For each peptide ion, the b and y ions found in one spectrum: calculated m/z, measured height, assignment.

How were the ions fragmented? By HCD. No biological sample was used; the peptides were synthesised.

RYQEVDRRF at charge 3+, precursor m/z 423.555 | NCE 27
166.086 2 y1
239.648 67 y3++
289.140 5 b4++
297.161 100 y4++
320.172 8 b2
322.187 2 y2
346.696 80 y5++
448.230 18 b3
475.246 5 y7++
478.288 5 y3
552.289 5 b8++
556.778 15 y8++
577.273 100 b4
593.315 8 y4
676.341 30 b5
791.368 30 b6

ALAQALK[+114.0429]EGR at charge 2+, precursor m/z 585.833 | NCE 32
175.119 4 y1
185.128 49 b2
232.140 15 y2
256.166 15 b3
358.706 2 y5++
361.183 21 y3
384.224 10 b4
394.225 3 y6++
455.261 8 b5
458.254 5 y7++
493.773 13 y8++
550.315 3 y9++
568.345 2 b6
603.321 41 y4
716.405 58 y5
787.442 100 y6
810.483 1 b7
915.501 43 y7
986.538 61 y8

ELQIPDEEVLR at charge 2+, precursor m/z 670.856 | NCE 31
175.119 2 y1
243.134 3 b2
371.193 23 b3
387.271 1 y3
429.222 7 y7++
484.277 2 b4
516.314 2 y4
645.357 9 y5
760.384 3 y6
857.436 100 y7
970.520 14 y8
1098.579 4 y9

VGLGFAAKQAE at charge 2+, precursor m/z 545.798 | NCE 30
148.060 15 y1
157.097 13 b2
219.098 11 y2
270.181 13 b3
327.203 6 b4
467.753 3 y9++
474.271 6 b5
475.251 16 y4
545.308 100 b6
616.345 3 b7
617.325 32 y6
764.394 13 y7
821.415 39 y8
872.499 8 b9
934.499 5 y9
943.536 6 b10
991.521 14 y10

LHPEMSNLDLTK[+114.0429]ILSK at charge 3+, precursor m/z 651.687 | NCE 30
147.113 10 y1
234.145 27 y2
251.150 100 b2
347.229 18 y3
402.253 5 y6++
405.184 4 b7++
458.795 9 y7++
460.313 14 y4
461.726 4 b8++
477.246 4 b4
516.308 2 y8++
519.240 7 b9++
572.850 4 y9++
608.286 7 b5
626.306 1 b11++
695.318 6 b6
702.451 19 y5
738.908 5 y12++
747.375 3 b12++
803.499 43 y6
803.917 3 b13++
809.361 32 b7
851.956 77 y14++
860.459 2 b14++
916.583 26 y7
922.445 6 b8
1031.609 34 y8
1037.472 23 b9
1144.694 6 y9
1150.556 4 b10
1251.604 2 b11
1258.737 3 y10
1345.769 5 y11
1476.809 3 y12
1605.852 1 y13

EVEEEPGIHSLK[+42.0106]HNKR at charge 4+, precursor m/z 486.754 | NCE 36
175.119 40 y1
229.118 12 b2
242.145 2 y5+++
277.662 11 y4++
303.214 10 y2
354.537 16 y8+++
362.714 10 y5++
411.239 15 y10+++
417.257 25 y3
443.590 90 y11+++
462.772 35 y7++
531.302 100 y8++
554.316 39 y4
587.844 19 y9++
616.355 55 y10++
664.881 93 y11++
724.421 26 y5
770.320 4 b7
837.505 18 y6
924.537 40 y7
1061.596 14 y8

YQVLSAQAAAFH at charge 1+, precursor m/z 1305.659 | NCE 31
156.077 74 y1
292.129 100 b2
303.145 56 y2
374.182 40 y3
391.198 90 b3
445.219 58 y4
504.282 29 b4
516.257 68 y5
591.314 15 b5
644.315 45 y6
662.351 26 b6
715.352 40 y7
790.409 21 b7
802.384 43 y8
861.446 35 b8
915.468 28 y9
932.484 35 b9
1003.521 26 b10
1014.537 18 y10
1150.589 10 b11

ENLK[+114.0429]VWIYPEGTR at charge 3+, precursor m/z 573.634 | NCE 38
175.119 17 y1
244.093 8 b2
280.145 21 y5++
333.188 22 y3
357.177 4 b3
361.677 3 y6++
462.231 16 y4
559.283 100 y5
722.347 38 y6
835.431 12 y7
884.462 5 b6
997.547 2 b7
1021.510 4 y8

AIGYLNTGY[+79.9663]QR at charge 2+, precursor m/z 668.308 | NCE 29
175.119 8 y1
185.128 30 b2
242.150 29 b3
303.178 8 y2
405.213 28 b4
466.205 7 y7++
518.297 3 b5
546.207 5 y3
547.737 3 y8++
576.248 7 y9++
603.229 43 y4
632.340 2 b6
632.790 7 y10++
704.276 44 y5
818.319 100 y6
931.403 91 y7
1094.467 12 y8
1151.488 79 y9

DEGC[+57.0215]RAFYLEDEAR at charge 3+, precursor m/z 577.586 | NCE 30
175.119 11 y1
245.077 21 b2
246.156 14 y2
366.680 4 y6++
375.199 26 y3
418.671 3 b7++
490.226 46 y4
500.203 4 b8++
618.230 4 b5
619.268 85 y5
635.315 5 y10++
689.267 12 b6
715.330 9 y11++
732.352 50 y6
743.841 100 y12++
836.336 36 b7
895.416 19 y7
999.399 38 b8
1042.484 4 y8
1112.483 8 b9